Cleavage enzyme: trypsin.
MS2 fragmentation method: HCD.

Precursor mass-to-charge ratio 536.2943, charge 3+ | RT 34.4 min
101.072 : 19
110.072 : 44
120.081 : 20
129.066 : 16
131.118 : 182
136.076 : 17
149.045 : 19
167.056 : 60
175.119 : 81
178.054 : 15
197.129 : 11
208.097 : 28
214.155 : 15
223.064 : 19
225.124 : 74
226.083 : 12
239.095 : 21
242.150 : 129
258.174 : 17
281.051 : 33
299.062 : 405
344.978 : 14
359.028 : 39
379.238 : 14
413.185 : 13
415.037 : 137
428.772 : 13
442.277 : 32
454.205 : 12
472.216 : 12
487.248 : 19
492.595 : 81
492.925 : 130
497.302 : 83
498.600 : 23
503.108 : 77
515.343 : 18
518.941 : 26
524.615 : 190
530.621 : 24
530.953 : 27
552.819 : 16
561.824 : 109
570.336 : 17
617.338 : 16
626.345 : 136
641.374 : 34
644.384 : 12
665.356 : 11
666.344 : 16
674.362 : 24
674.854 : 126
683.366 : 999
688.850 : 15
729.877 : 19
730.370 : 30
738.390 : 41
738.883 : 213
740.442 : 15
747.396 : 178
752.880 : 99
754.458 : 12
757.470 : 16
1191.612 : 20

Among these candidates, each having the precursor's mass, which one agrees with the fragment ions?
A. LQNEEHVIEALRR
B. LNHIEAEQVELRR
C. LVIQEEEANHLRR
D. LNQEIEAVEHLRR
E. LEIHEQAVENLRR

LQNEEHVIEALRR, labeled A.

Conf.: 99%
Matched peaks: y_1+ (175.119); y_4+ (515.343); y_4++ (258.174); y_5+ (644.384); y_6+ (757.470); y_6++ (379.238); y_7++ (428.772); y_8++ (497.302); y_9++ (561.824); y_10++ (626.345); y_11++ (683.366); y_12++ (747.396); y_12+++ (498.600); b_2+ (242.150); y_6-NH3+ (740.442); y_9-H2O++ (552.819); y_10-H2O++ (617.338); y_11-H2O++ (674.362); y_11-NH3++ (674.854); y_12-H2O++ (738.390); y_12-NH3++ (738.883); b_2-NH3+ (225.124); a_2+ (214.155); parent-NH3+++ (530.621); imm Q (101.072); imm H (110.072); parent-NH3+++ iso1 (530.953)